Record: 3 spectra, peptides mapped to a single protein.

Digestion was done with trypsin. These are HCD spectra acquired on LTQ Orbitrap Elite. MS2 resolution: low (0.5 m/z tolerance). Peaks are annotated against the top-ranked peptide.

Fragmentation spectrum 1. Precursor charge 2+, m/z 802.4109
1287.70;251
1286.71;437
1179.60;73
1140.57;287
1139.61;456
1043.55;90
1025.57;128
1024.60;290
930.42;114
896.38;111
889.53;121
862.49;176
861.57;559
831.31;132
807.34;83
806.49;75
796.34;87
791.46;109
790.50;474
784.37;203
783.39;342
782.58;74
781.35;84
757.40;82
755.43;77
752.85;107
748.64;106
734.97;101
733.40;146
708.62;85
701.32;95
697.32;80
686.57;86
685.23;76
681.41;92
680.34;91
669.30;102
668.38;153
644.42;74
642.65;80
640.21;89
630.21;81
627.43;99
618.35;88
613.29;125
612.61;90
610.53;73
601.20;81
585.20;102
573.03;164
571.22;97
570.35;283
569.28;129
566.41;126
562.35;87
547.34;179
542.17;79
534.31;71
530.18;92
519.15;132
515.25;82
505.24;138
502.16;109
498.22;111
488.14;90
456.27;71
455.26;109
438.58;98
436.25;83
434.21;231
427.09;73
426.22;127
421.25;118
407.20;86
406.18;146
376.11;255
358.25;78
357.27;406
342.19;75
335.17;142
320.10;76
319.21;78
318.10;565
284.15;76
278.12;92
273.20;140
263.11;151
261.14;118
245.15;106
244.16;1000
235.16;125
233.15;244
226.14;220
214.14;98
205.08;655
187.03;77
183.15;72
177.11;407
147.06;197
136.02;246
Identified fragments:
136.02: imm. Y
147.06: y1+
177.11: a2+
187.03: b2-H2O+
205.08: b2+
226.14: y2-H2O+
244.16: y2+
318.10: b3+
357.27: y3+
358.25: y3+ isotope
562.35: b5-H2O+
570.35: y5+
571.22: y5+ isotope
733.40: y6+
790.50: y7+
791.46: y7+ isotope
796.34: b7-H2O+
861.57: y8+
862.49: y8+ isotope
1024.60: y9+
1025.57: y9+ isotope
1139.61: y10+
1140.57: y10+ isotope
1286.71: y11+
1287.70: y11+ isotope
First choice: GFIFDYAGYNVLPK (99%)

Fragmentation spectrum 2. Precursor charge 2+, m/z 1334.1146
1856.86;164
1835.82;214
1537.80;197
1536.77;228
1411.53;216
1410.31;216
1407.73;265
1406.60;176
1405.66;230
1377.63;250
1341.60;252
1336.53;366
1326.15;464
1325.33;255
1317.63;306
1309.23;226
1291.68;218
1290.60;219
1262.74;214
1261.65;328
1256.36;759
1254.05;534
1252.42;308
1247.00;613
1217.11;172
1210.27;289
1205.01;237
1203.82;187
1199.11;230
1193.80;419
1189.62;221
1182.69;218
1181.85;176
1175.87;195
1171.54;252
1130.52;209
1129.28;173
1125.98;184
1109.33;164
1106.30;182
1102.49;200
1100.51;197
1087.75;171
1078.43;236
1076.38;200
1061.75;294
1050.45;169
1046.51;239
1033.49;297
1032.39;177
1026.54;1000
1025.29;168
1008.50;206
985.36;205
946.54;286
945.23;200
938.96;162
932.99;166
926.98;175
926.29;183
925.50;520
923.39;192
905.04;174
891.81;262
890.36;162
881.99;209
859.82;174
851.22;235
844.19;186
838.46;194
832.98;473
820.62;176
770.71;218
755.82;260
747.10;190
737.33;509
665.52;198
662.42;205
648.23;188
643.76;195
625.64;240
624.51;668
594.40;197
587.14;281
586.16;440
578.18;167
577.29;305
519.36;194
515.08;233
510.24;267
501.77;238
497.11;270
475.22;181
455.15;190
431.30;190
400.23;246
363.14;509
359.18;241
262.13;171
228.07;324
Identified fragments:
262.13: y2+
363.14: y3+
400.23: b4+
497.11: b5-H2O+
510.24: y4+
515.08: b5+
586.16: b6+
624.51: y5+
625.64: y5+ isotope
737.33: y6+
838.46: y7+
925.50: y8+
946.54: b9+
1008.50: y9-H2O+
1026.54: y9+
1032.39: a10+ or y18-H2O++
1171.54: y10-H2O+
1189.62: y10+
1256.36: y22++
1290.60: y11+
1291.68: y11+ isotope
1325.33: precursor-H2O++
1377.63: b13+
1405.66: y12+
1406.60: y12+ isotope
1536.77: y13+
1537.80: y13+ isotope
1835.82: y16+
First choice: GVKDDAFVNNAMDTYTSTLNFTDK (99%)

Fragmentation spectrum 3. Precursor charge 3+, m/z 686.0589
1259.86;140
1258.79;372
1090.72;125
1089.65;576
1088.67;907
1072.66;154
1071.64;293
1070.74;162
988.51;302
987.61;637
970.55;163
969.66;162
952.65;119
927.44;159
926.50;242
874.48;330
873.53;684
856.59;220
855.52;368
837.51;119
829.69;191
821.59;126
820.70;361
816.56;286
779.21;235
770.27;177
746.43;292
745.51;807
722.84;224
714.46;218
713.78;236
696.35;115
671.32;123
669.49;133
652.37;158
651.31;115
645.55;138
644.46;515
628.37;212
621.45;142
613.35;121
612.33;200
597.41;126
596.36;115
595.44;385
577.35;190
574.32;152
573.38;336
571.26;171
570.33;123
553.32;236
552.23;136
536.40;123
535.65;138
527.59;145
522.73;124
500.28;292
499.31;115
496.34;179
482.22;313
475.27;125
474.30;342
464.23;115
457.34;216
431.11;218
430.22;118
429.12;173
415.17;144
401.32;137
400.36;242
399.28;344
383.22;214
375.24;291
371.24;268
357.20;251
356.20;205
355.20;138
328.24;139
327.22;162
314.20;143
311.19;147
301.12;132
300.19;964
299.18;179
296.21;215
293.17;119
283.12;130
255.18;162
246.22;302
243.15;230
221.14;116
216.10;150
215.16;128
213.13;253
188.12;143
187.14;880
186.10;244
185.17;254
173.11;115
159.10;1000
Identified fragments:
159.10: a2+
187.14: b2+
246.22: y2+
300.19: b3+
357.20: y3-H2O+
375.24: y3+
399.28: b4+
457.34: y4-NH3+
474.30: y4+
475.27: y4+ isotope
500.28: b5+
573.38: y5+
574.32: y5+ isotope
595.44: b6-H2O+
596.36: b6-H2O+ isotope
644.46: y6+
645.55: y6+ isotope
745.51: y7+
746.43: y7+ isotope
779.21: y16++
816.56: y8+
829.69: y17++
837.51: b9-H2O+
855.52: b9+
856.59: b9+ isotope
873.53: y9+
874.48: y9+ isotope
987.61: y10+
988.51: y10+ isotope
1088.67: y11+
1089.65: y11+ isotope
1258.79: y13+
1259.86: y13+ isotope
First choice: SVIVTLGQGITNGATAVVEVK (99%)

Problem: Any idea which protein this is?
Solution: SLH domain-containing protein (Ccel_3398, B8I1Q1, Ruminiclostridium cellulolyticum).

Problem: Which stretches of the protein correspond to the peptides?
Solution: SVIVTLGQGITNGATAVVEVK (283-303), GFIFDYAGYNVLPK (400-413), GVKDDAFVNNAMDTYTSTLNFTDK (623-646).

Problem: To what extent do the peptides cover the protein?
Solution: Coverage 6% (59/974 residues).